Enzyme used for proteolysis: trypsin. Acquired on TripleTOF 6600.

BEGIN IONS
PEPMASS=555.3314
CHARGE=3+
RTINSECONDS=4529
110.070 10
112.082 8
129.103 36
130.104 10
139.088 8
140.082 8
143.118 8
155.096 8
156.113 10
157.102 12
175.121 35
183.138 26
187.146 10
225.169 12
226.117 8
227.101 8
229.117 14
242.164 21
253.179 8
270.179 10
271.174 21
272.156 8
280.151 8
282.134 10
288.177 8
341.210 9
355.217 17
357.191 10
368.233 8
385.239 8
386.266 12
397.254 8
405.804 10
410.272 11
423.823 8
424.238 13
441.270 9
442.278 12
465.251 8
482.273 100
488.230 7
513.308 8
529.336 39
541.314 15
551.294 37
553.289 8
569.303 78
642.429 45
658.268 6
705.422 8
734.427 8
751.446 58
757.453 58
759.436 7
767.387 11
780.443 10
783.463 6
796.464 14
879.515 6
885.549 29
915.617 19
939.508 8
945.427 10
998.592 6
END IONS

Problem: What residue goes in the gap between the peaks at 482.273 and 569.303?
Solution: The gap comes to 87.030. The residue that fits is serine (S), residue mass 87.032.

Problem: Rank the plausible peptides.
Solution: RLPDSPLKDLAGIIR - 99%

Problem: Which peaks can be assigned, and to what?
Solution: 482.27 (b4), 569.30 (b5), 757.45 (y7), 642.43 (y6), 551.29 (b5-H2O), 175.12 (y1), 885.55 (y8), 271.17 (y2-NH3), 229.12 (internal DL), 465.25 (b4-NH3)

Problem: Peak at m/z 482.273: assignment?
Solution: Assignment for m/z 482.273: b4, i.e. the first 4 residues (RLPD), charge 1+.